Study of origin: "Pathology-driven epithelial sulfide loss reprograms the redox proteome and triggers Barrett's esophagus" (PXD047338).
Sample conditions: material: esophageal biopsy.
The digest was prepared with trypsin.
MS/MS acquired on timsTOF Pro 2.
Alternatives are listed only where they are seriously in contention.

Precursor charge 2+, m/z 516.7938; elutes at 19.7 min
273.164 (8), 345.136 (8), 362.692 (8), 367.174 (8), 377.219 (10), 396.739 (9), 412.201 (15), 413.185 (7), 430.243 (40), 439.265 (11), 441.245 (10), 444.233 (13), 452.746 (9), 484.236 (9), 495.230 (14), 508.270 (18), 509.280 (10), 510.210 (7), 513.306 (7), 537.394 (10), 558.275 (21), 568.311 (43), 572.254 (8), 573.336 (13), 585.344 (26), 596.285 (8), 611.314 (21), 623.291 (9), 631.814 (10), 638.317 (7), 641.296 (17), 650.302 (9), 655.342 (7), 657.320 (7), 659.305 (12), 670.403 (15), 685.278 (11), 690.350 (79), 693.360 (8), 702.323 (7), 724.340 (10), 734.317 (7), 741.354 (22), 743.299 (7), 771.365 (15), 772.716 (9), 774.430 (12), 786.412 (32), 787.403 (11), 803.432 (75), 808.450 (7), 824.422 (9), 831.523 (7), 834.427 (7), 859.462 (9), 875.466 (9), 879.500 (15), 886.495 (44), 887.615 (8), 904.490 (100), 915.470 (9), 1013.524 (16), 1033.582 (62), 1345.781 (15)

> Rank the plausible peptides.
KTINQW(+15.99)VK
Match probability: 0.85
Could also be: anything else [0.15]

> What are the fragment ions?
430.24 y3-H2O; 439.27 b4-H2O; 444.23 y7-NH3++; 452.75 y7++; 568.31 b5-NH3; 585.34 b5; 690.35 y5; 786.41 y6-NH3; 787.40 b6; 803.43 y6; 886.50 b7; 904.49 y7

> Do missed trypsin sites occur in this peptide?
It contains 1, located after K1.

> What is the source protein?
Leukocyte elastase inhibitor (SERPINB1, P30740), residues 130 to 137.

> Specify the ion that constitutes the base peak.
m/z 904.490 is y7: the last 7 residues (TINQWVK), charge 1+.